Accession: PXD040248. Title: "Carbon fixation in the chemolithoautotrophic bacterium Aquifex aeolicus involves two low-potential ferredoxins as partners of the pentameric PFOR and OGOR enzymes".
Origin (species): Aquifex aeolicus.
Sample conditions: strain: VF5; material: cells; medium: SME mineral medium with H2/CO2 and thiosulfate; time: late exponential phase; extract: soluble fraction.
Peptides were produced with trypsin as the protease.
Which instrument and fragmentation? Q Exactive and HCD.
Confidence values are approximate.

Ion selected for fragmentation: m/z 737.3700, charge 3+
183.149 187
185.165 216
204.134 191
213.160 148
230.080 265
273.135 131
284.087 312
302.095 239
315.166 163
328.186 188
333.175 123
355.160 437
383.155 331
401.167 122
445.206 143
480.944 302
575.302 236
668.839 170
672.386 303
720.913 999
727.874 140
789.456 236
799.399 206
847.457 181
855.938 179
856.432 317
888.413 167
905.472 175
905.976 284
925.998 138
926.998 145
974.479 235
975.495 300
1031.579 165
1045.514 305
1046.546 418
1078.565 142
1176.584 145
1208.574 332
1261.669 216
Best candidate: EGDVVLFNKYAGNEVEIEGK (0.99)
Theoretical neutral mass: 2209.0903 Da | Mass error: -1.0 ppm | Explained intensity: 41% | Bonds covered: 11 of 19 | Taxon: Aquifex aeolicus | Precursor neutral mass: 2209.088 Da | Order not fixed by the main ion series: E1-D3, F7-N8, G12-V15, E16-I17, G19-K20
What each peak is: 204.13 is y2, 333.18 is y3, 575.30 is y5, 974.48 is y9, 1045.51 is y10, 1208.57 is y11, 668.84 is y12++, 799.40 is y14++, 855.94 is y15++, 905.47 is y16++, 302.10 is b3, 401.17 is b4, 315.17 is y3-H2O, 284.09 is b3-H2O, 383.16 is b4-H2O, 856.43 is y15++ isotope, 905.98 is y16++ isotope